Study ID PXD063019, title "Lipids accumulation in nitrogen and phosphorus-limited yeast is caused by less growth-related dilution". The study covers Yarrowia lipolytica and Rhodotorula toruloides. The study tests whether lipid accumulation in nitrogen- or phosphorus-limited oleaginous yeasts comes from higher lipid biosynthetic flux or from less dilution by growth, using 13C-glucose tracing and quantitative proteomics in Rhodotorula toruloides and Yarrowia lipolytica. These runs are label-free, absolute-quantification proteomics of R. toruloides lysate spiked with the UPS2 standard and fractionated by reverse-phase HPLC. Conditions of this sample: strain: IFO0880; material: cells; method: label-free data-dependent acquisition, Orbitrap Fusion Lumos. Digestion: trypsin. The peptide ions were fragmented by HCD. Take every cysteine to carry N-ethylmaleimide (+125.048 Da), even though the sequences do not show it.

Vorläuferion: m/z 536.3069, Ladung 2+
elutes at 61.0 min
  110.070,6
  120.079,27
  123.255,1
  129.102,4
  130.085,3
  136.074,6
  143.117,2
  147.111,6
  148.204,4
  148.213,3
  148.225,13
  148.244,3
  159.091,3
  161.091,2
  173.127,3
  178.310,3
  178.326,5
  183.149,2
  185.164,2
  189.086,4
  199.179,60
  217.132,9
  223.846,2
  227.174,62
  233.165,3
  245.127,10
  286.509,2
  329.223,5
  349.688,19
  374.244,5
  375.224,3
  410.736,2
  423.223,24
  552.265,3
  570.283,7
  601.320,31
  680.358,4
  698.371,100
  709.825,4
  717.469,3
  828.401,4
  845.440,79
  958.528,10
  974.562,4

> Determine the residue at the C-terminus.
Lysine, written K.

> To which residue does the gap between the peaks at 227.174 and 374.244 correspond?
gap=147.070; residue=phenylalanine (F); residue mass=147.068

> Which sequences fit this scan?
1) ILFPPEVEK	0.99

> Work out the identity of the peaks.
120.079 [imm(F)]; 129.102 [y(1)-18]; 130.085 [y(1)-17]; 147.111 [y(1)]; 199.179 [a(2)]; 217.132 [int FP-28]; 227.174 [b(2)]; 245.127 [int FP]; 349.688 [y(6)^2]; 374.244 [b(3)]; 375.224 [y(3)]; 423.223 [y(7)^2]; 552.265 [int PPEVE]; 601.320 [y(5)]; 680.358 [y(6)-18]; 698.371 [y(6)]; 845.440 [y(7)]; 958.528 [y(8)]